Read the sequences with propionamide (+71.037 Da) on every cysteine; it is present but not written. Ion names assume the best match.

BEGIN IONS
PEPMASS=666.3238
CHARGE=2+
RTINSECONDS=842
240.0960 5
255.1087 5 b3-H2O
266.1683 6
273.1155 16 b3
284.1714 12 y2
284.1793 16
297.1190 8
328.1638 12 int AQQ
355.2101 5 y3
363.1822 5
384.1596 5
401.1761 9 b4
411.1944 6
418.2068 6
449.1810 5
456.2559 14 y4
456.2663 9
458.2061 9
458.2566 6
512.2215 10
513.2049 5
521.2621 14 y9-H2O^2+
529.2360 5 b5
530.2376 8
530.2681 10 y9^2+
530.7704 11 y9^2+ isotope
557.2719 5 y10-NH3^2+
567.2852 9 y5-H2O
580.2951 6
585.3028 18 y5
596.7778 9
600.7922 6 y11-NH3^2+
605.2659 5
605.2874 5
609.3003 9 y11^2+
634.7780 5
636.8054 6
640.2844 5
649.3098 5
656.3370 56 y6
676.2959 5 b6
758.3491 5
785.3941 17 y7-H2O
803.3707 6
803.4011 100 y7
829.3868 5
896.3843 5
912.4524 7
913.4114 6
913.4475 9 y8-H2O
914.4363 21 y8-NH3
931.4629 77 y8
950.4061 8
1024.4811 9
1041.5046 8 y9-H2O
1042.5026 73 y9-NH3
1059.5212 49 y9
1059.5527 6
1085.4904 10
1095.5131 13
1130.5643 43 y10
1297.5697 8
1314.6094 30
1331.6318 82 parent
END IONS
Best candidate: NSAQQFAETAHK
Chance of being right: 0.99
Mods: none; Error: +4.9 ppm; Bond coverage: 10 of 11; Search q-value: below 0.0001; Species: Homo sapiens; Observed mass: 1330.633 Da

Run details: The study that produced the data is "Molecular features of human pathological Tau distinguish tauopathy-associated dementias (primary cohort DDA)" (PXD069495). Organism of origin: Homo sapiens. The sample: material: cerebral cortex; clinical group: chronic traumatic encephalopathy; extract: sarkosyl-insoluble fraction. Proteins were digested with trypsin. Data acquired on timsTOF Pro.